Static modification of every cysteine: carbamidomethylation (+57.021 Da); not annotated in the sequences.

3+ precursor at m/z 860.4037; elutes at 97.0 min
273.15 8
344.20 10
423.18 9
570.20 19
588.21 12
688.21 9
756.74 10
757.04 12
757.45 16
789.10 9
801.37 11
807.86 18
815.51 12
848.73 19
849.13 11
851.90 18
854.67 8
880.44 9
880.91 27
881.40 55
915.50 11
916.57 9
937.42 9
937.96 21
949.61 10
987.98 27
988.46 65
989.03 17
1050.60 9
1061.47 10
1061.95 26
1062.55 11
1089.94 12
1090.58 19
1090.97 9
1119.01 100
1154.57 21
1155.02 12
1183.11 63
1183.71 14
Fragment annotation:
273.15	b3
344.20	b4
588.21	b7-NH3
688.21	b8-H2O
757.04	y13^2+
789.10	y22^3+
801.37	y7
807.86	y14^2+
854.67	precursor-H2O^3+
881.40	y15^2+
937.42	y16^2+
988.46	y17^2+
1061.95	y18^2+
1089.94	y19^2+
1119.01	y20^2+
Sequence: TNGAGGFTLFTPSEERLESGMYSK, 90%
Formula: C112H171N29O39S
Precursor error: -4.5 ppm
Bond coverage: 11 of 23
Protein: AAA+ ATPase domain-containing protein (AB1Y20_018915, A0AB34JR43)
Taxon: Prymnesium parvum
Precursor neutral mass: 2578.189 Da
Stretches of unproven order: T1-N2, P12-L17, E18-K24

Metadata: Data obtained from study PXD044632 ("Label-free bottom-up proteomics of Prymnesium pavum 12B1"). In terms of species, the sample is from Prymnesium parvum. Conditions of this sample: strain: 12B1; material: lyophilized cell pellet; extract: tryptic peptides (urea/SDS lysate). Digestion enzyme: trypsin. Run on Orbitrap Fusion, fragmented with CID. Low-resolution MS/MS; allow 0.5 m/z on fragment masses.